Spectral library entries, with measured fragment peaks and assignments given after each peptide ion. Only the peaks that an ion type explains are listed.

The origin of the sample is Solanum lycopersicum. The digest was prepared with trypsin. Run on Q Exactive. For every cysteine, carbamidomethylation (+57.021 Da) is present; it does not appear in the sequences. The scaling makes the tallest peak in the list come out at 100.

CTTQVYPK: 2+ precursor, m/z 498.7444
129.10 = 37.1% = y1-18; 130.09 = 10.1% = y1-17
133.04 = 39.1% = a1; 136.08 = 31.0% = immonium Y
147.11 = 42.7% = y1; 226.16 = 10.7% = y2-18
230.11 = 14.1% = internal TQ; 234.09 = 17.7% = a2
244.17 = 100.0% = y2; 329.18 = 15.4% = internal TQV
407.23 = 28.5% = y3; 735.41 = 14.5% = y6
Estimated probability: 0.99

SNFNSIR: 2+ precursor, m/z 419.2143
120.08 = 91.5% = immonium F; 158.09 = 9.8% = y1-17
175.12 = 100.0% = y1; 185.06 = 30.5% = b2-17
202.08 = 67.5% = b2; 375.24 = 47.6% = y3
472.25 = 11.5% = y4-17; 489.28 = 64.3% = y4
636.35 = 94.9% = y5
Estimated probability: 0.98